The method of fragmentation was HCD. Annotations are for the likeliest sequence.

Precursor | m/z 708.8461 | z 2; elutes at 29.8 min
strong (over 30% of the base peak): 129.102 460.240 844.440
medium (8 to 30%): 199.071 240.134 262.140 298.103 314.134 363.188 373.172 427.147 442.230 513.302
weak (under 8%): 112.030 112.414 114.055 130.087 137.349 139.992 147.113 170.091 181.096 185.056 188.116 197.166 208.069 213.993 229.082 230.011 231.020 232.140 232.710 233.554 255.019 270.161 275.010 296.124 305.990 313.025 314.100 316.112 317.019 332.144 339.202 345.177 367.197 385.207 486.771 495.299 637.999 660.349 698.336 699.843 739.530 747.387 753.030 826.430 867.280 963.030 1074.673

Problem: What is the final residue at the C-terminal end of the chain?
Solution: Lysine (K).

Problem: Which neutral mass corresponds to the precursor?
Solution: 1415.678 Da, from (m/z − 1.00728) × 2.

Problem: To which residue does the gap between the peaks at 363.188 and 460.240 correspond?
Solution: Gap: 97.052 | Match: proline (P) | Residue mass: 97.053

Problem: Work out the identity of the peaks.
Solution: {"b1": 114.055, "y1-18": 129.102, "y1-17": 130.087, "y1": 147.113, "b2": 229.082, "y2": 262.140, "int PTD-18": 296.124, "b3-18": 298.103, "int PTD": 314.134, "b3": 316.112, "y3-18": 345.177, "y3": 363.188, "int PSSI": 385.207, "b4-18": 427.147, "y4-18": 442.230, "y4": 460.240, "y9^2+": 486.771, "y6": 660.349, "precursor-18^2+": 699.843, "y7": 747.387, "y8-18": 826.430, "y8": 844.440}

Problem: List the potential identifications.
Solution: (+42.01)-ADSEKPSSIPTDK
Confidence: firm, 99%

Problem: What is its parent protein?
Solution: Procollagen-lysine,2-oxoglutarate 5-dioxygenase 2 (PLOD2, O00469), residues 26 to 38.